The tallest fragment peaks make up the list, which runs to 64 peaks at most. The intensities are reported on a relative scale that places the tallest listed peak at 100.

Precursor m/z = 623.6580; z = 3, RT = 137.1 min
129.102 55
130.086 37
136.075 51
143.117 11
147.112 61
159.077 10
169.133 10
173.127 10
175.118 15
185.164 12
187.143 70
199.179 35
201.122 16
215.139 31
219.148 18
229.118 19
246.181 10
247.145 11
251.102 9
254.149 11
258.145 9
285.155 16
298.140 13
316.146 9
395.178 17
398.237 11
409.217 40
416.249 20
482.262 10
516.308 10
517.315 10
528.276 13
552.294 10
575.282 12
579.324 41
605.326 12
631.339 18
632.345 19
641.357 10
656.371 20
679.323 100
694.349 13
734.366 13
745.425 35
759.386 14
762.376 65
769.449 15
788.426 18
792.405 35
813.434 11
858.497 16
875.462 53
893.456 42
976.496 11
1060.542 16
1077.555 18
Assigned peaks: y1-H2O = 129.10, y1-NH3 = 130.09, y1 = 147.11, a2 = 219.15, y2 = 246.18, b2 = 247.15, int(LGN) = 285.16, y3 = 395.18, int(LGNI) = 398.24, int(REEL) = 528.28, y6 = 679.32, b6 = 762.38, y7 = 792.41, b7 = 875.46, y8 = 893.46, b9 = 1077.56
Peptide: VFTREELTTLGNIC(mmts)VK [0.99]
Modified residues: methylthio (MMTS) blocking on C14
Calculated monoisotopic mass: 1867.9536 Da
Matched intensity: 43%
Backbone bonds with an ion: 9 of 15
Protein match: Probable kynurenine--oxoglutarate transaminase BNA3 (BNA3, P47039)
Location: 214-229
Taxon: Saccharomyces cerevisiae
Measured neutral mass: 1867.952 Da

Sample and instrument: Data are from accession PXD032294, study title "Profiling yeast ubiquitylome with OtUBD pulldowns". Organism: Saccharomyces cerevisiae. Conditions of this sample: material: whole cell lysate, affinity pulldown eluate; medium: YPD; time: mid-exponential phase. The proteins were cleaved with trypsin. Acquired on Q Exactive.